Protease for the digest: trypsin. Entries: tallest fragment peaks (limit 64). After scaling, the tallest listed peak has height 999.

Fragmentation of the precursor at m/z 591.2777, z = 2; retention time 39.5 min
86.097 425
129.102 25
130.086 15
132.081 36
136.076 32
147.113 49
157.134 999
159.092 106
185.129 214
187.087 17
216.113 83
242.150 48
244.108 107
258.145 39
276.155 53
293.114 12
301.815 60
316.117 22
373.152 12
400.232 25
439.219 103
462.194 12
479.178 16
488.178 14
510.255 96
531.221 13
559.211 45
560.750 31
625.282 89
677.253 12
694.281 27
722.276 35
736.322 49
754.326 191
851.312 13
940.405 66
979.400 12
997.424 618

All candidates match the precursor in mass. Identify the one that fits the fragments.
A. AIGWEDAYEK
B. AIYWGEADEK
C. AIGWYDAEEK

Answer: A

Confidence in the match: 99%
Peak labels:
immonium L/I 86.097
y1-H2O 129.102
y1-NH3 130.086
immonium Y 136.076
y1 147.113
a2 157.134
immonium W 159.092
b2 185.129
int(GW-CO) 216.113
b3 242.150
int(GW) 244.108
y2-H2O 258.145
y2 276.155
int(YE) 293.114
int(GWE) 373.152
y3 439.219
y7-NH3++ 462.194
int(EDAY) 479.178
int(GWED) 488.178
y4 510.255
y5 625.282
y6 754.326
y7 940.405
y8 997.424